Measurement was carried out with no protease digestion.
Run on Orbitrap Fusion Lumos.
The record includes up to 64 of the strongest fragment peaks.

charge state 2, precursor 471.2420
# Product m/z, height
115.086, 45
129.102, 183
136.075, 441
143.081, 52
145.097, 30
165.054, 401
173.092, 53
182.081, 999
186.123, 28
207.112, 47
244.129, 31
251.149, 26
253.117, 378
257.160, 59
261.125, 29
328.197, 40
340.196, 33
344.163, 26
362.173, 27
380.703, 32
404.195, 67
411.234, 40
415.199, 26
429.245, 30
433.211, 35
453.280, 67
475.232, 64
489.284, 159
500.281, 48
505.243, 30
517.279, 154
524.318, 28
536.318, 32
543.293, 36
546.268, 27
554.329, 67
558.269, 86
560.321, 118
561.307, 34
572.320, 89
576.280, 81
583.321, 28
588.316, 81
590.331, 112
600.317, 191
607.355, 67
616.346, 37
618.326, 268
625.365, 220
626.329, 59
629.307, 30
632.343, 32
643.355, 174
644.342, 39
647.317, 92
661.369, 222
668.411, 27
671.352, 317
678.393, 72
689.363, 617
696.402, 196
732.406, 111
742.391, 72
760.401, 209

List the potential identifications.
1. AGKM(ox)ITAAY (high, 99%)

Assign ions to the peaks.
| m/z | ion |
|---|---|
| 182.081 | y1 |
| 253.117 | y2 |
| 257.160 | b3 |
| 404.195 | b4 |
| 517.279 | b5 |
| 618.326 | b6 |
| 689.363 | b7 |
| 760.401 | b8 |
| 380.703 | b8^2 |
| 340.196 | b4-CH4SO |
| 453.280 | b5-CH4SO |
| 554.329 | b6-CH4SO |
| 600.317 | b6-H2O |
| 625.365 | b7-CH4SO |
| 671.352 | b7-H2O |
| 696.402 | b8-CH4SO |
| 742.391 | b8-H2O |
| 489.284 | a5 |
| 590.331 | a6 |
| 661.369 | a7 |
| 732.406 | a8 |
| 115.086 | internal-AA-CO |
| 143.081 | internal-AA |
| 145.097 | internal-TA-CO |
| 173.092 | internal-TA |
| 186.123 | internal-GK |
| 244.129 | internal-TAA |
| 261.125 | internal-M(ox)I |
| 344.163 | internal-M(ox)IT-H2O |
| 362.173 | internal-M(ox)IT |
| 433.211 | internal-M(ox)ITA |
| 136.075 | immonium Y |

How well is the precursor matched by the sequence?
The calculated m/z is 471.2417, so the error is +0.7 ppm.

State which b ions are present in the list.
b3, b4, b5, b6, b7 and b8.

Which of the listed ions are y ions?
y1 and y2.